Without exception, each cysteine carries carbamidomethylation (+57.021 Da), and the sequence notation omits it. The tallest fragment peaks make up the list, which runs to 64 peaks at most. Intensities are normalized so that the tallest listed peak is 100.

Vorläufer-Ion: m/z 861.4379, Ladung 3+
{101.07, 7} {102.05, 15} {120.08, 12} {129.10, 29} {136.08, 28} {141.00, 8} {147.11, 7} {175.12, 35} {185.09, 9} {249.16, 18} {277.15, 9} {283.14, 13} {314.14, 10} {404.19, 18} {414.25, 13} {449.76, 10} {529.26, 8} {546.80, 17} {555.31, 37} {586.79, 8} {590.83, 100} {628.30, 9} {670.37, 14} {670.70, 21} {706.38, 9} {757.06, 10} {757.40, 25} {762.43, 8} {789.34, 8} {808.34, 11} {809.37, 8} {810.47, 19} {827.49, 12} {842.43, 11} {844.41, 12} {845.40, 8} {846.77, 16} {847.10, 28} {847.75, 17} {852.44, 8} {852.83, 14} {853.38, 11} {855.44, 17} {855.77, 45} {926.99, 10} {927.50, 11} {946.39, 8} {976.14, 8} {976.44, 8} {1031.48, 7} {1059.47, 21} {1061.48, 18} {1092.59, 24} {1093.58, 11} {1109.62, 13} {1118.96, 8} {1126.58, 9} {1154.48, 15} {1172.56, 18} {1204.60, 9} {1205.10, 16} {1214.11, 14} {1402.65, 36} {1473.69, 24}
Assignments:
mz,ion
175.12,y1
827.49,y7
414.25,y7²⁺
449.76,y8²⁺
1109.62,y10
555.31,y10²⁺
590.83,y11²⁺
762.43,y14²⁺
926.99,y17²⁺
757.06,y20³⁺
185.09,b2
314.14,b3
946.39,b8
1059.47,b9
1172.56,b10
586.79,b10²⁺
1402.65,b12
1473.69,b13
1204.60,b22²⁺
810.47,y7-NH3
1092.59,y10-NH3
546.80,y10-NH3²⁺
1126.58,y20-NH3²⁺
628.30,b11-H2O²⁺
1031.48,a9
855.44,parent-H2O³⁺
855.77,parent-NH3³⁺
283.14,internal-APN
101.07,Imm-Q
102.05,Imm-E
757.40,y20³⁺ iso1
1205.10,b22²⁺ iso1
Likeliest peptide: [+42.0106]-AAEMERESLITEAPNAPVTAQRR
Est. probability: 99%
Elemental formula: C107H180N34O38S
Theoretical neutral mass: 2581.2918 Da
Mass error: +0.0 ppm
Backbone bonds with an ion: 11 of 22
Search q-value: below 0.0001
Residues the ladder does not order: A1-A2, M4-R6, E7-S8, T11-E12, P14-N15, P17-R22

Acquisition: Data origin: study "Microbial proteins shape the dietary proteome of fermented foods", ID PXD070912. Recorded for this sample: material: tempeh; extract: SDS lysate, S-Trap tryptic peptides. The protease here was trypsin. The measurements used Orbitrap Exploris 480 as the mass spectrometer and HCD for fragmentation.